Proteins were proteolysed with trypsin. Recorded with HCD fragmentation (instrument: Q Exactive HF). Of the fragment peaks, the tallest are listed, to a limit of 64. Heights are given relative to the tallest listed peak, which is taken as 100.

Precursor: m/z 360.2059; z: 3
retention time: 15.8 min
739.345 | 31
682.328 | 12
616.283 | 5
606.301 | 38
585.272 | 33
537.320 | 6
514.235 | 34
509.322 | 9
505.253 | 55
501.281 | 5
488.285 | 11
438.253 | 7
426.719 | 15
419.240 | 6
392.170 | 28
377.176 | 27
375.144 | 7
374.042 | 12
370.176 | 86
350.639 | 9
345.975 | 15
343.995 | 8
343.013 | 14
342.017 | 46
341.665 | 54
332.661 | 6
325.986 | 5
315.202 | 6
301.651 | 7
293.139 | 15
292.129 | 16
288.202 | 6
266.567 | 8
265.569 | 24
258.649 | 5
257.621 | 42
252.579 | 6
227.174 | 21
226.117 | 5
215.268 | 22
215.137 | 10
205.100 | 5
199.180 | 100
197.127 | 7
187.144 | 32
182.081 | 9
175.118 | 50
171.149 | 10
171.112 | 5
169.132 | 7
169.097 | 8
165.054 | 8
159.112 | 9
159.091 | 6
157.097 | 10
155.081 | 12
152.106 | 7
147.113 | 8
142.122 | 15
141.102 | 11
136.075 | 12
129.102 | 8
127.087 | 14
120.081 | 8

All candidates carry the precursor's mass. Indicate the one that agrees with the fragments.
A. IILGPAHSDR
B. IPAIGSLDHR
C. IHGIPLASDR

Select A (IILGPAHSDR). Ion types: b and y; matched: 12 for A, 1 for B and 2 for C.

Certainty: very strong
Identified fragments: 127.087 is internal-GP-28; 141.102 is internal-PA-28; 155.081 is internal-GP; 169.097 is internal-PA; 171.112 is internal-LG; 175.118 is y1; 199.180 is a2; 226.117 is internal-GPA; 227.174 is b2; 257.621 is y4^2; 293.139 is y5^2; 332.661 is y6-18^2; 341.665 is y6^2; 370.176 is y7^2; 377.176 is y3; 426.719 is y8^2; 514.235 is y4; 585.272 is y5; 682.328 is y6; 739.345 is y7